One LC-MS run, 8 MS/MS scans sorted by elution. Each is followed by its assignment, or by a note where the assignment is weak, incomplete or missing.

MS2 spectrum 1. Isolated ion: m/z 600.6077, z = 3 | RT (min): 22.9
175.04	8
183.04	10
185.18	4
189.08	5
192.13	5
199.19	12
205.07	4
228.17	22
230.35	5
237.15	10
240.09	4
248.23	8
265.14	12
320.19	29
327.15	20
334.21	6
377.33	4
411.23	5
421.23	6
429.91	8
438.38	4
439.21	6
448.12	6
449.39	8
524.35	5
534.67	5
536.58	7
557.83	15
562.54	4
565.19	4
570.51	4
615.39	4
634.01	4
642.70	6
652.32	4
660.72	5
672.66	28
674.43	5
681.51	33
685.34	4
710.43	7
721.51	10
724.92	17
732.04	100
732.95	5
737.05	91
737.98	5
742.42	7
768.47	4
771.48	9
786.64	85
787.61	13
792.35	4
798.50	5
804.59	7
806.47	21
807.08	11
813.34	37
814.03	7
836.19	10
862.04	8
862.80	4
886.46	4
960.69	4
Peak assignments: [(248.23, "y2"), (721.51, "y7"), (429.91, "y8²⁺"), (681.51, "y12²⁺"), (732.04, "y13²⁺"), (813.34, "y14²⁺"), (175.04, "b2"), (439.21, "b4"), (742.42, "b6"), (672.66, "y12-H2O²⁺"), (320.19, "b3-H2O")]
Assignment: SSYTC[+57.0215]E[+14.0157]VTHEGSTVTK - tentative, 55% / SSYTC[+57.0215]EVTHE[+14.0157]GSTVTK - doubtful, 20%
The doubt is over which residue is modified.

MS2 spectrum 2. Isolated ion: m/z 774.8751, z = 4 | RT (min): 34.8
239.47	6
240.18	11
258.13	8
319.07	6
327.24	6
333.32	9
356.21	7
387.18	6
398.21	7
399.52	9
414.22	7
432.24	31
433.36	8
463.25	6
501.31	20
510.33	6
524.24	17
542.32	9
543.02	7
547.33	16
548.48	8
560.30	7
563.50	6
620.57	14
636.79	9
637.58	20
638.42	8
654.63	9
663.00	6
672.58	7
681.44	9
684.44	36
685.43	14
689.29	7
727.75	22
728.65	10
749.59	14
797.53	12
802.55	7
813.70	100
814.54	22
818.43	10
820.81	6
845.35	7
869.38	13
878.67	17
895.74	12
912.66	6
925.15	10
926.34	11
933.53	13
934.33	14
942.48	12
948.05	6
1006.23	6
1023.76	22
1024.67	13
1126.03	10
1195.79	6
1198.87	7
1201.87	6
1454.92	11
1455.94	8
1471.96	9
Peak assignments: [(333.32, "y3"), (432.24, "y4"), (547.33, "y5"), (684.44, "y6"), (797.53, "y7"), (399.52, "y7²⁺"), (463.25, "y8²⁺"), (1024.67, "y9"), (563.50, "y10²⁺"), (510.33, "y13³⁺"), (813.70, "y14²⁺"), (543.02, "y14³⁺"), (895.74, "y22³⁺"), (356.21, "b3"), (912.66, "b8"), (414.22, "y4-H2O"), (240.18, "b2-NH3"), (433.36, "y4 M+1"), (685.43, "y6 M+1")]
Assignment: QKVGQLEEQC[+71.0371]QEPC[+57.0215]QDTVKIHDVTGR - leaning, 70%

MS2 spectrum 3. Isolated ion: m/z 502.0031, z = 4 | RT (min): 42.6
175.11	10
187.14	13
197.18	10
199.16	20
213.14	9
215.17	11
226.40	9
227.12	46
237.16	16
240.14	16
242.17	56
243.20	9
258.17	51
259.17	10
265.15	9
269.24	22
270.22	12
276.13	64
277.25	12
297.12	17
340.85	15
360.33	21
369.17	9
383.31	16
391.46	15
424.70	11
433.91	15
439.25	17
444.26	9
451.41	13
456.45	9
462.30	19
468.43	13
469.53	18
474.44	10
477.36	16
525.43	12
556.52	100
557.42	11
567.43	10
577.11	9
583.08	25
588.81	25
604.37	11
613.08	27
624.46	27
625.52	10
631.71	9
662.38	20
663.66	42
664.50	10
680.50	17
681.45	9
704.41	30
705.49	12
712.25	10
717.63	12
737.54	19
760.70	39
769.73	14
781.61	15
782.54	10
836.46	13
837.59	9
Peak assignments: [(276.13, "y2"), (462.30, "y4"), (737.54, "y6"), (469.53, "y8²⁺"), (556.52, "y9²⁺"), (613.08, "y10²⁺"), (663.66, "y11²⁺"), (769.73, "y13²⁺"), (242.17, "b2"), (468.43, "b4"), (680.50, "b6"), (340.85, "b6²⁺"), (781.61, "b7"), (258.17, "y2-H2O"), (662.38, "b6-H2O"), (391.46, "b7²⁺ or y3"), (681.45, "b6 M+1")]
Assignment: LKPEPDTLC[+71.0371]AEFKADEK - leaning, 75%

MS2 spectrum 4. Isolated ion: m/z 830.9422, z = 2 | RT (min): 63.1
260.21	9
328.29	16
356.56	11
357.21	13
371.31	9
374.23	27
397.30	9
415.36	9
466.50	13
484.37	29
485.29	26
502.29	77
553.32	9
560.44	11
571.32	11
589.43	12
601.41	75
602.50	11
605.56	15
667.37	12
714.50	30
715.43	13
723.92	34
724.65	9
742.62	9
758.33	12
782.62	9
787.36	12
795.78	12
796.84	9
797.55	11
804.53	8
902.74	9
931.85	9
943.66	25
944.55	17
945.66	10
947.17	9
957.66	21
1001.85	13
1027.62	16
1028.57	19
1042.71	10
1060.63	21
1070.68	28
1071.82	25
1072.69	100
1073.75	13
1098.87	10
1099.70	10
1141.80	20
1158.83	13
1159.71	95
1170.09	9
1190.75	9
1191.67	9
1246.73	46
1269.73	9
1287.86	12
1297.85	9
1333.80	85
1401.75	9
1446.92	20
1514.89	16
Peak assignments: [(260.21, "y2"), (374.23, "y3"), (601.41, "y5"), (714.50, "y6"), (957.66, "y8"), (1072.69, "y9"), (1159.71, "y10"), (1246.73, "y11"), (1333.80, "y12"), (667.37, "y12²⁺"), (1446.92, "y13"), (723.92, "y13²⁺"), (328.29, "b3"), (415.36, "b4"), (589.43, "b6"), (1060.63, "b10"), (1287.86, "b12"), (1401.75, "b13"), (1514.89, "b14"), (397.30, "b4-H2O"), (571.32, "b6-H2O"), (1269.73, "b12-H2O"), (484.37, "b5-H2O or y4-H2O"), (502.29, "b5 or y4"), (602.50, "y5 M+1"), (715.43, "y6 M+1"), (1073.75, "y9 M+1")]
Assignment: TIISSSN[+0.9840]ENLVQNLK - fairly confident, 90% / TIISSSNEN[+0.9840]LVQNLK - doubtful, 5%
The doubt is over which residue is modified.

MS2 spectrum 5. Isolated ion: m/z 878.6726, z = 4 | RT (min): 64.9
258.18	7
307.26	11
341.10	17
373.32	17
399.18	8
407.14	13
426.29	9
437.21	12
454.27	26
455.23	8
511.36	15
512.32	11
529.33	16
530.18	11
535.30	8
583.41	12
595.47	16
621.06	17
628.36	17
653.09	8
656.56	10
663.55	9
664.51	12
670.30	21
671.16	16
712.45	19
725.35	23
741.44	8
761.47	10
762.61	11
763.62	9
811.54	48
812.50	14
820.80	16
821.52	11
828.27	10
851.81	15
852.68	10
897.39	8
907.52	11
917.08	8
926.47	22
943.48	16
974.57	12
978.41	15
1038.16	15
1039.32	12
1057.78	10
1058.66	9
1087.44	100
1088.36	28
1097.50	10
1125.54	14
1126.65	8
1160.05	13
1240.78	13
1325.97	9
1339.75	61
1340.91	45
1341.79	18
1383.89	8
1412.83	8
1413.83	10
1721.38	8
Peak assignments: [(307.26, "y2"), (535.30, "y4"), (663.55, "y5"), (907.52, "y7"), (454.27, "y7²⁺"), (978.41, "y8"), (1125.54, "y9"), (656.56, "y11²⁺"), (1412.83, "y12"), (917.08, "y16²⁺"), (1087.44, "y19²⁺"), (725.35, "y19³⁺"), (399.18, "b3"), (583.41, "b5"), (712.45, "b6"), (811.54, "b7"), (926.47, "b8"), (1339.75, "b12"), (897.39, "b16²⁺"), (761.47, "y6-NH3"), (621.06, "b11²⁺ or y10²⁺"), (1240.78, "y10 or b11"), (812.50, "b7 M+1"), (1126.65, "y9 M+1"), (1340.91, "b12 M+1")]
Assignment: SHC[+71.0371]IAEVDKDAVPENLPPLTADFAEDKEVC[+57.0215]K - leaning, 70%

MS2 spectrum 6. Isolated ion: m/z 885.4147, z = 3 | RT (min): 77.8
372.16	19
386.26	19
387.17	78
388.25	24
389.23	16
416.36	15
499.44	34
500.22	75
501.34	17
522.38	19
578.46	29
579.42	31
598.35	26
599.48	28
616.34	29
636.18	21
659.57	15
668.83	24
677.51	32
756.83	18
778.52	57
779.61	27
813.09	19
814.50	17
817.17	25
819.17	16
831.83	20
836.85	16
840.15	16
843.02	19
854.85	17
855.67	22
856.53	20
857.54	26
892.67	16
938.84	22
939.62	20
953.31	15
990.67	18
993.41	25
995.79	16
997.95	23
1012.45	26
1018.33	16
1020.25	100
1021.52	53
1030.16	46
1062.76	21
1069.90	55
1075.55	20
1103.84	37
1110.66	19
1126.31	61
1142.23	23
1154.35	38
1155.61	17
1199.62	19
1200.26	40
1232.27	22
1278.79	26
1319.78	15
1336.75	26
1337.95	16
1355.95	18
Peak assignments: [(578.46, "y4"), (677.51, "y5"), (778.52, "y6"), (1021.52, "y8"), (1336.75, "y12"), (668.83, "y12²⁺"), (1020.25, "y17²⁺"), (1069.90, "y18²⁺"), (1126.31, "y19²⁺"), (1199.62, "y20²⁺"), (843.02, "y21³⁺"), (616.34, "b5"), (386.26, "b3-H2O"), (387.17, "b3-NH3"), (500.22, "b4-NH3"), (598.35, "b5-H2O"), (1030.16, "b18-H2O²⁺"), (1103.84, "b19-H2O²⁺"), (938.84, "y16²⁺ or b16²⁺"), (388.25, "b3-NH3 M+1"), (501.34, "b4-NH3 M+1")]
Assignment: QQFLVYC[+57.0215]EIDGSGNGWTVFQKR and a sodium ion in place of a proton (+21.982 Da), position not fixed by the fragments - fairly confident, 90%

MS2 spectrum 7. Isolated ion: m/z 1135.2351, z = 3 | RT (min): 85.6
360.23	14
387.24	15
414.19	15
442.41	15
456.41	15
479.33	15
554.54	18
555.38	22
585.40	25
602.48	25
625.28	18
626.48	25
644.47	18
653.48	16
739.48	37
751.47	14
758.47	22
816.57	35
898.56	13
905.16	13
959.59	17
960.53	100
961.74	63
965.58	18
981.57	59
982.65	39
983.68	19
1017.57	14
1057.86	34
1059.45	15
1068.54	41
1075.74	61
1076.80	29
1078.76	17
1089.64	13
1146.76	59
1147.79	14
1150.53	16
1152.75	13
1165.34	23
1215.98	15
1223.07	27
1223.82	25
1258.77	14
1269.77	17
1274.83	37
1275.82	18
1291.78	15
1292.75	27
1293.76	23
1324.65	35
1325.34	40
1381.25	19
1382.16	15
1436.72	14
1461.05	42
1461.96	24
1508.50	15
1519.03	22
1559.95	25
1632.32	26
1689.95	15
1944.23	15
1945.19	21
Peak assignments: none
Assignment: unknown

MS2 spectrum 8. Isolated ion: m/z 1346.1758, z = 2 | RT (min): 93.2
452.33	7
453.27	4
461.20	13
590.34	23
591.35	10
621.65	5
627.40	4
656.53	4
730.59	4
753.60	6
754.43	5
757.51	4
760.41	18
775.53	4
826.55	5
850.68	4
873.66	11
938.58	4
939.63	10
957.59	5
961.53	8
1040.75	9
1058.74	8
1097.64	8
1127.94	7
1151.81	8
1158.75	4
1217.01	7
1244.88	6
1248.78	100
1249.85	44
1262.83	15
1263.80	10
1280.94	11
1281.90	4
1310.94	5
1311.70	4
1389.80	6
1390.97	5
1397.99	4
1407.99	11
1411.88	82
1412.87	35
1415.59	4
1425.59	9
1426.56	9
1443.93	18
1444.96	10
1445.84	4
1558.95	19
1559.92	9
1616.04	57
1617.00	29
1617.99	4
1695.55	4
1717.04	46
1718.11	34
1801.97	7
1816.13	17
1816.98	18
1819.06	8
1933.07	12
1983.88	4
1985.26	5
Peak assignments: [(590.34, "y4"), (760.41, "y6"), (873.66, "y7"), (1151.81, "y9"), (1248.78, "y10"), (1411.88, "y11"), (1558.95, "y12"), (1616.04, "y13"), (1717.04, "y14"), (1816.13, "y15"), (1280.94, "b12"), (1443.93, "b13"), (1819.06, "b16"), (957.59, "b9-H2O"), (1058.74, "b10-H2O"), (1262.83, "b12-H2O"), (1801.97, "b16-NH3"), (1985.26, "b18-H2O"), (591.35, "y4 M+1"), (1249.85, "y10 M+1"), (1263.80, "b12-H2O M+1"), (1281.90, "b12 M+1"), (1412.87, "y11 M+1"), (1444.96, "b13 M+1"), (1559.92, "y12 M+1"), (1617.00, "y13 M+1"), (1718.11, "y14 M+1"), (1816.98, "y15 M+1")]
Assignment: STLSVTC[+71.0371]LVTGFYPDYIAVEWQK - tentative, 60%

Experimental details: This one is from Ovis aries. Granulosa cells lysed in SDS buffer; 50 µg protein run on SDS-PAGE, cut into 4 strips, in-gel reduced, alkylated, trypsin digested, C18 cleaned; nanoLC (C18, 90 min gradient) on LTQ Orbitrap Velos Pro, positive DDA top-20 CID. Conditions of this sample: strain: Ile-de-France; material: granulosa cells from preovulatory follicles; fraction: gel band 3. Proteins were proteolysed with trypsin. Data were collected on LTQ Orbitrap Velos. Fragments were measured at unit resolution, so match them within 0.5 m/z.